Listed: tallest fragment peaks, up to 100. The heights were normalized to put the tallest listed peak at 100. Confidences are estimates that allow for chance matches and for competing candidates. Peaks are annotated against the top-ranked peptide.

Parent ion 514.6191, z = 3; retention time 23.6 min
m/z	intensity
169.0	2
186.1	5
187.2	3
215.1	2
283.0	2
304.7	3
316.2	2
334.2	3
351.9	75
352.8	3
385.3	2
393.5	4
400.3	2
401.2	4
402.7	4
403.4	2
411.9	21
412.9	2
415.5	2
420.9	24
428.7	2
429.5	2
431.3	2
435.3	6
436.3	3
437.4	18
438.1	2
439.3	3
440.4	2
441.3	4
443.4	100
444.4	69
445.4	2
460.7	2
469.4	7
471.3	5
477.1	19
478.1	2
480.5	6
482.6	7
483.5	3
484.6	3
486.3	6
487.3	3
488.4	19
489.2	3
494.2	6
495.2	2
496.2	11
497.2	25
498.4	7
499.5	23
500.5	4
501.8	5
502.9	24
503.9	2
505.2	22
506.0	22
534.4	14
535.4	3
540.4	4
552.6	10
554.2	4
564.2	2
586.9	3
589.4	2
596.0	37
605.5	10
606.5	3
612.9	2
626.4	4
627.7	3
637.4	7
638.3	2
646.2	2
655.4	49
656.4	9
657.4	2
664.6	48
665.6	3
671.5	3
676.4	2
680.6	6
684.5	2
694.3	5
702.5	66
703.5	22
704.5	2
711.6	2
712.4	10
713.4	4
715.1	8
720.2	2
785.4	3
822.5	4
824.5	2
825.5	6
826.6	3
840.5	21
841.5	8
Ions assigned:
435.3 → y3
534.4 → y4
605.5 → y5
702.5 → y6
351.9 → y6(2+)
552.6 → y10(2+)
596.0 → y11(2+)
664.6 → y12(2+)
443.4 → y12(3+)
477.1 → y13(3+)
439.3 → b4
540.4 → b5
655.4 → b6
712.4 → b7
840.5 → b8
420.9 → b8(2+)
505.2 → b10(2+)
334.2 → b3-H2O
411.9 → b8-H2O(2+)
535.4 → y4 iso1
606.5 → y5 iso1
656.4 → b6 iso1
703.5 → y6 iso1
713.4 → b7 iso1
841.5 → b8 iso1
Top hit: LTHSTDGKPAVFIR (very strong)
Formula: C69H112N20O20
Error: -0.5 ppm
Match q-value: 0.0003
Precursor neutral mass: 1540.835 Da
Stretches of unproven order: F12-R14

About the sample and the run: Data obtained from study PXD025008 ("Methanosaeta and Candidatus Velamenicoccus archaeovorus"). Experimental condition: run type: fraction series; organism: Methanosaeta and Candidatus Velamenicoccus archaeovorus (enrichment culture); material: cells; medium: methanogenic medium with limonene as carbon source; fraction: gel slice 10. Proteolysis was carried out with trypsin. The peptide ions were fragmented by CID; the mass spectrometer was LTQ Orbitrap Velos. Low-resolution MS/MS; allow 0.5 m/z on fragment masses.